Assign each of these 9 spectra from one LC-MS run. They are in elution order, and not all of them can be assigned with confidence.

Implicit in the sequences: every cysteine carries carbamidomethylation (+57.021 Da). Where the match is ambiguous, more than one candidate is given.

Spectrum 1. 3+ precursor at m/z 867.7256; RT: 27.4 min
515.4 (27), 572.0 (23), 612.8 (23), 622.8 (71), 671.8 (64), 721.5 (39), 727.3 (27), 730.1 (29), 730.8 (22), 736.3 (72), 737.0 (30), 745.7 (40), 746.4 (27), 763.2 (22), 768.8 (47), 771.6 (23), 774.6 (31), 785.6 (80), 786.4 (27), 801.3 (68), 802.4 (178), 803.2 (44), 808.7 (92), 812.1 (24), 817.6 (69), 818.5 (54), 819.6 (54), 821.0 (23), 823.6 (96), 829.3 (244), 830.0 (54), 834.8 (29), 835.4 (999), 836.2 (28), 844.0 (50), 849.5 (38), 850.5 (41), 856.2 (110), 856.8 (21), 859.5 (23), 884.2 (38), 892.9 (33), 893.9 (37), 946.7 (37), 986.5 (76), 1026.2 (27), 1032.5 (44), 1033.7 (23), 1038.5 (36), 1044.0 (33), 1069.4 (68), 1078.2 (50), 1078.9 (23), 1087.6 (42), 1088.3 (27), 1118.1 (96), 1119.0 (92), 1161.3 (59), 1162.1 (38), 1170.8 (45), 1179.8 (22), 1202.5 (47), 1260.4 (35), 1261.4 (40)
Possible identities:
* AQS[+79.9663]PS[+79.9663]PKRETVVESQSSQSPSPK (confidence 60%)
* AQS[+79.9663]PSPKRET[+79.9663]VVESQSSQSPSPK (confidence 35%)
Assignments, taking the likeliest candidate: 835.4: prec-H3PO4(3+), 829.3: b14(2+), 856.2: b7, 1118.1: y20(2+), 785.6: b13(2+), 736.3: b13-H3PO4(2+), 1032.5: y10, 1038.5: b19-H3PO4(2+), 1260.4: y12, 1033.7: y10 isotope, 730.8: y14(2+)

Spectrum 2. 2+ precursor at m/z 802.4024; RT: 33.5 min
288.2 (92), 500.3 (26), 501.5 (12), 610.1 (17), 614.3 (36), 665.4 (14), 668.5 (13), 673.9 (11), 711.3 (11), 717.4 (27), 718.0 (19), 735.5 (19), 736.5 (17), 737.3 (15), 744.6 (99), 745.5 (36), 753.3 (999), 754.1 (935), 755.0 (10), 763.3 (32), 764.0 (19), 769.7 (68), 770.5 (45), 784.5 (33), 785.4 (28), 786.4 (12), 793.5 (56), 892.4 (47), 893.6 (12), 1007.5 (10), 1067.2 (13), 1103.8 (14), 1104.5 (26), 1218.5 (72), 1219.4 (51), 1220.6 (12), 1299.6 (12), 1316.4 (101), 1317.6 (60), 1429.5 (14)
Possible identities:
* LGSQPIRAS[+79.9663]NPDLR (confidence 90%)
Order not shown by the fragments: L1-G2, S3-S9, P11-D12, L13-R14
Assignments: 753.3: prec-H3PO4(2+), 1316.4: b12, 288.2: y2, 1317.6: b12 isotope, 793.5: prec-H2O(2+), 892.4: b9-H3PO4, 614.3: y5, 763.3: y6-H2O, 717.4: y12(2+), 500.3: y4, 893.6: b9-H3PO4 isotope, 1299.6: b12-NH3

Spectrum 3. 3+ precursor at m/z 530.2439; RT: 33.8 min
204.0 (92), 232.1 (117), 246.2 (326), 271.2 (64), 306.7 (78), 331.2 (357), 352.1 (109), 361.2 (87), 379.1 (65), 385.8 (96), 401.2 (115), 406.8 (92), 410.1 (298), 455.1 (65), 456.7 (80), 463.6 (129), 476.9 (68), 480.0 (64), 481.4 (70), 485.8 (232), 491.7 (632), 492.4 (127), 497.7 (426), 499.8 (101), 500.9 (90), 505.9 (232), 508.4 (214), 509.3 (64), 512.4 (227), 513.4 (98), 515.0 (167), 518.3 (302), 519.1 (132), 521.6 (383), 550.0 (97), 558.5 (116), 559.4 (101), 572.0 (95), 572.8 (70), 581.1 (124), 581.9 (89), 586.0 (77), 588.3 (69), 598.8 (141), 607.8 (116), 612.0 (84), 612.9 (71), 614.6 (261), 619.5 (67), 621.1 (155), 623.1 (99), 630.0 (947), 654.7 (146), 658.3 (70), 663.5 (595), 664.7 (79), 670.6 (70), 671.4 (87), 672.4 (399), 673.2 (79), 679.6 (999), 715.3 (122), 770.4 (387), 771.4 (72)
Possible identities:
* CAVPHSS[+79.9663]PNLAEVK (confidence 70%)
* CAVPHS[+79.9663]SPNLAEVK (confidence 25%)
Assignments, taking the likeliest candidate: 679.6: y12(2+), 630.0: y11(2+), 663.5: b12-H2O(2+), 497.7: prec-H3PO4(3+), 672.4: b12(2+), 770.4: y7, 331.2: b3, 246.2: y2, 581.1: y11-H3PO4(2+) or y10(2+), 715.3: y13(2+), 232.1: b2, 607.8: b11(2+), 385.8: y7(2+), 204.0: a2, 361.2: b7-H3PO4(2+), 771.4: y7 isotope

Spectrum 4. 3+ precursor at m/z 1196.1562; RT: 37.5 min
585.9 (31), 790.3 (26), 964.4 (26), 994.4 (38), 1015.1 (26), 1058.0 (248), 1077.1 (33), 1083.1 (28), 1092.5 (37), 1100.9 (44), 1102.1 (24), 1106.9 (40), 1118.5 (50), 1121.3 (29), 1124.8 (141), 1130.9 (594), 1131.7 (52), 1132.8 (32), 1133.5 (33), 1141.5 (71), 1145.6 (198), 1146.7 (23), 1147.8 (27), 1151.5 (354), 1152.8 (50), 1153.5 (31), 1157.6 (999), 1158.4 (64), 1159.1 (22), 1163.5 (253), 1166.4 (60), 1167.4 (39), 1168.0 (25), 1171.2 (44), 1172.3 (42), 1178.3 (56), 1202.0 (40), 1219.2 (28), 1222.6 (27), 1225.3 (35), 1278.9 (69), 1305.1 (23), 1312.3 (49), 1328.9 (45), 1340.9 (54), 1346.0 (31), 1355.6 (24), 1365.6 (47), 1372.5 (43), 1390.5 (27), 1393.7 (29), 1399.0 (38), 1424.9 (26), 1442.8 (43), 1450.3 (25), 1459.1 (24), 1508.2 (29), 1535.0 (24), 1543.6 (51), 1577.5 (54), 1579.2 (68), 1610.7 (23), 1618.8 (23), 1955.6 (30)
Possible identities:
* AVSTAAAMSSSSSS[+79.9663]S[+79.9663]PKEETYEEDREFESQAK (confidence 45%)
* AVSTAAAMSSSS[+79.9663]SSS[+79.9663]PKEETYEEDREFESQAK (confidence 15%)
* AVSTAAAMSSSSS[+79.9663]SS[+79.9663]PKEETYEEDREFESQAK (confidence 15%)
* AVSTAAAMSSS[+79.9663]SSSS[+79.9663]PKEETYEEDREFESQAK (confidence 5%)
Assignments, taking the likeliest candidate: 1163.5: prec-H3PO4(3+), 1058.0: y17(2+), 1141.5: y18(2+), 1579.2: y27(2+), 1577.5: b28(2+), 1543.6: y26(2+), 1442.8: y24(2+), 1399.0: y23(2+), 994.4: y8, 1955.6: b19, 1393.7: y24-H3PO4(2+), 1508.2: y25(2+), 964.4: b11, 790.3: b9, 1355.6: y22(2+), 1459.1: y25-H3PO4(2+)

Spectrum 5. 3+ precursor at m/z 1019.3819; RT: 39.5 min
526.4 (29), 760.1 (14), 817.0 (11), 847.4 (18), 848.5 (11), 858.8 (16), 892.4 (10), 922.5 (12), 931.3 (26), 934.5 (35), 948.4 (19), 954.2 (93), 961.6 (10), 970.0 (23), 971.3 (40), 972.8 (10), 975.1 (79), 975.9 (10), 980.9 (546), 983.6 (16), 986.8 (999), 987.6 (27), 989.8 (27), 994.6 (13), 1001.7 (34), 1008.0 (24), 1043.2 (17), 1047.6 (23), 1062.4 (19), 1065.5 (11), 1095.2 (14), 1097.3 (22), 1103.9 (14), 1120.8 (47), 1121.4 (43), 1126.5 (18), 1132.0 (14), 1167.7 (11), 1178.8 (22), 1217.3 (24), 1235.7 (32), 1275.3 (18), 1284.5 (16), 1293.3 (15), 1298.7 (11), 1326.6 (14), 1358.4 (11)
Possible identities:
* S[+79.9663]HS[+79.9663]DNDRPNCSWNTQYSSAYYTSR (confidence 70%)
* S[+79.9663]HSDNDRPNCS[+79.9663]WNTQYSSAYYTSR (confidence 20%)
* SHS[+79.9663]DNDRPNCS[+79.9663]WNTQYSSAYYTSR (confidence 5%)
Assignments, taking the likeliest candidate: 986.8: prec-H3PO4(3+), 954.2: b7-H2O, 1121.4: y18(2+), 934.5: y8, 1235.7: y20(2+), 526.4: y4, 1217.3: b20-H3PO4(2+), 1178.8: y19(2+)

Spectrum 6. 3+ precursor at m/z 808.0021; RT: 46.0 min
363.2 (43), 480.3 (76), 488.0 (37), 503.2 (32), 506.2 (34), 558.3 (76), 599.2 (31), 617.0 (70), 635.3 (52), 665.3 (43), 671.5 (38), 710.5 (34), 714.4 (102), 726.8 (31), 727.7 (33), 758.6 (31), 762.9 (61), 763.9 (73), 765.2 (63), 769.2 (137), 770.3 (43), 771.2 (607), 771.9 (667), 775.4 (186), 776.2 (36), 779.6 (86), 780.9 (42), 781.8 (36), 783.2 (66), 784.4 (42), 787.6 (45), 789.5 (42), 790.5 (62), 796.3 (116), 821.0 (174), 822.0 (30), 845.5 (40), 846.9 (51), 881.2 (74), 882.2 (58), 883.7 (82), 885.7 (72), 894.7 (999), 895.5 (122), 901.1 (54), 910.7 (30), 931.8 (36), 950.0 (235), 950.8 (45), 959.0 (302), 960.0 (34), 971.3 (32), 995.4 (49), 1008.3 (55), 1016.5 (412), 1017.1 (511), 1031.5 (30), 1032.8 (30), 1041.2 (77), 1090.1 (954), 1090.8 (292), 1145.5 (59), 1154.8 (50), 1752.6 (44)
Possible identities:
* GGEFDEFVNDDT[+79.9663]DDDLPVSKK (confidence 70%)
* GGEFDEFVNDDTDDDLPVS[+79.9663]KK (confidence 25%)
Assignments, taking the likeliest candidate: 894.7: y15(2+), 1090.1: y18(2+), 771.2: y13(2+), 1016.5: y9, 959.0: y16(2+), 950.0: y16-H2O(2+), 775.4: prec-H3PO4(3+), 821.0: y14(2+), 714.4: y12(2+), 883.7: b16-H3PO4(2+), 1041.2: y18-H3PO4(2+), 558.3: y5, 881.2: b8, 635.3: b6, 995.4: b9, 665.3: y12-H3PO4(2+), 845.5: y15-H3PO4(2+), 671.5: y6, 506.2: b5, 599.2: y10(2+)

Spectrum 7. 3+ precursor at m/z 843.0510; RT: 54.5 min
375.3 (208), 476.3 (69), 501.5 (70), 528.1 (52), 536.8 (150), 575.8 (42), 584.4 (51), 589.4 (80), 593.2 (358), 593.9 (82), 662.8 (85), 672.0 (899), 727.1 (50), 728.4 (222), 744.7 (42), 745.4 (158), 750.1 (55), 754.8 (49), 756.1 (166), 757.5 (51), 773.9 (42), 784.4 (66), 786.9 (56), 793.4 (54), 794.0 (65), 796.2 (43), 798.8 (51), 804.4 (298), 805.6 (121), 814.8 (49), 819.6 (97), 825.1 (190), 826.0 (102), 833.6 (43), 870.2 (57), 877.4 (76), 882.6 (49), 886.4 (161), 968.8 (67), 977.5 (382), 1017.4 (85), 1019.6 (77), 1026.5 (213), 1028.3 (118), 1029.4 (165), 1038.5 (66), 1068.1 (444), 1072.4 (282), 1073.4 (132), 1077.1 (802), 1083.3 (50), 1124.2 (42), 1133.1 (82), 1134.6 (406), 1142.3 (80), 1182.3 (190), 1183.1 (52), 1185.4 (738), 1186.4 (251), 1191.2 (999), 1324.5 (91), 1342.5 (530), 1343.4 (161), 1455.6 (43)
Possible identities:
* HNLFEDNMALPSESVS[+79.9663]SLTDLK (confidence 60%)
* HNLFEDNMALPSES[+79.9663]VSSLTDLK (confidence 25%)
* HNLFEDNMALPSESVSS[+79.9663]LTDLK (confidence 15%)
Assignments, taking the likeliest candidate: 1191.2: b21(2+), 672.0: y12(2+), 1077.1: b19(2+), 1185.4: b10, 1342.5: y12, 1068.1: b19-H2O(2+), 1134.6: b20(2+), 977.5: b18-H3PO4(2+), 593.2: b10(2+), 1072.4: b9, 1186.4: b10 isotope, 728.4: y13(2+), 1026.5: b18(2+), 375.3: y3, 1182.3: b21-H2O(2+) or b21-NH3(2+), 756.1: b6, 1029.4: y9, 886.4: y16(2+), 1343.4: y12 isotope, 745.4: y7-H3PO4, 536.8: b9(2+), 1073.4: b9 isotope, 1028.3: b19-H3PO4(2+), 1324.5: y12-H2O, 1017.4: b18-H2O(2+), 662.8: y12-H2O(2+), 1142.3: b21-H3PO4(2+), 589.4: y5, 476.3: y4, 784.4: b14-H2O(2+), 870.2: b7, 793.4: b14(2+), 754.8: y14-H2O(2+), 1455.6: y13

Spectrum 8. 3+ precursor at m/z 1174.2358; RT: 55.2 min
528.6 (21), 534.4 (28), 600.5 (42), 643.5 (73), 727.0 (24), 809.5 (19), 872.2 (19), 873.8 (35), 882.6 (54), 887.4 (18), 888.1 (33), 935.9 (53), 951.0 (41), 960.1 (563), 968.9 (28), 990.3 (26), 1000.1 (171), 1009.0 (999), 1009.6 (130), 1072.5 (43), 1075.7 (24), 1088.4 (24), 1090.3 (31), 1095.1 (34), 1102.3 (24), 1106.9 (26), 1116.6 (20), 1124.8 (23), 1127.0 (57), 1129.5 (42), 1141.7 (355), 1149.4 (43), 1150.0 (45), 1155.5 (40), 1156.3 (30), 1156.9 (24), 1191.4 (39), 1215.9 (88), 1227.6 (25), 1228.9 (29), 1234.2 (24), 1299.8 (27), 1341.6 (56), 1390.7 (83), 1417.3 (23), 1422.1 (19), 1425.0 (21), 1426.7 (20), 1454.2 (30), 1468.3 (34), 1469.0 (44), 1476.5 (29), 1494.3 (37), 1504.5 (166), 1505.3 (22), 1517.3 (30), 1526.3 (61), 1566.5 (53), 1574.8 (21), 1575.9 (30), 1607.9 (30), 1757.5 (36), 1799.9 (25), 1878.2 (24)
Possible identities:
* LAWVGDVFTTTPTDPRPLTS[+79.9663]PLRQAADEEEK (confidence 85%)
Order not shown by the fragments: L1-W3, G5-V7, F8-T10, T11-D14, P15-R16, P17-S20, P21-L22, R23-D27, E28-K31
Assignments: 1009.0: y17(2+), 960.1: y17-H3PO4(2+) or y16(2+), 1141.7: prec-H3PO4(3+), 1000.1: y17-H2O(2+), 1504.5: b14, 1215.9: y21(2+), 1390.7: y24(2+), 643.5: y11(2+), 1526.3: y27(2+), 1341.6: y24-H3PO4(2+), 882.6: y15(2+), 1072.5: b10-H2O, 1494.3: b27(2+), 1575.9: y28(2+), 534.4: y4, 1075.7: y9, 1116.6: y20-H3PO4(2+)

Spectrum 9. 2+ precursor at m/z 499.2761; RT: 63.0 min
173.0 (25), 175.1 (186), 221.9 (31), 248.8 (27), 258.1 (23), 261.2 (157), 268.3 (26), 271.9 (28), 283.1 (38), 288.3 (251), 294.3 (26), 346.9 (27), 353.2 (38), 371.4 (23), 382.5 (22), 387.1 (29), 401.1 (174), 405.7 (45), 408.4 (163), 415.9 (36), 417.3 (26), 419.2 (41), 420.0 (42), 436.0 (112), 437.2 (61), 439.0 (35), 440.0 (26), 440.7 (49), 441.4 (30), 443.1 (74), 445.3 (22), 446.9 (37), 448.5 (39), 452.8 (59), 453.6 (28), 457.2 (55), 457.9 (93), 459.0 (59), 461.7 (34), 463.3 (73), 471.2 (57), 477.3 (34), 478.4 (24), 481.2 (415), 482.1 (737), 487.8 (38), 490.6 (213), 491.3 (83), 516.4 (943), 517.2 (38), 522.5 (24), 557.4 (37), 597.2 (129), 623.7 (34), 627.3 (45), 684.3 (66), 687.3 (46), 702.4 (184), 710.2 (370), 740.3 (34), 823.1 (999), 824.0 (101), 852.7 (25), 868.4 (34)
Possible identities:
* [-17.0265]-QALWDLIR (confidence 98%)
Order not shown by the fragments: Q1-A2
Assignments: 823.1: b7, 516.4: y4, 482.1: b4, 710.2: b6, 288.3: y2, 175.1: y1, 702.4: y5, 401.1: y3, 408.4: y6(2+), 597.2: b5, 824.0: b7 isotope, 684.3: y5-H2O, 517.2: y4 isotope, 868.4: y7-H2O

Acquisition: The material is from Mus musculus. The sample: run type: fraction series; material: testis; extract: phosphopeptides, SCX-IMAC enrichment; fraction: 8. The digest was prepared with trypsin. Precursors were fragmented using CID; instrument: LTQ Orbitrap. MS2 resolution: low (0.5 m/z tolerance).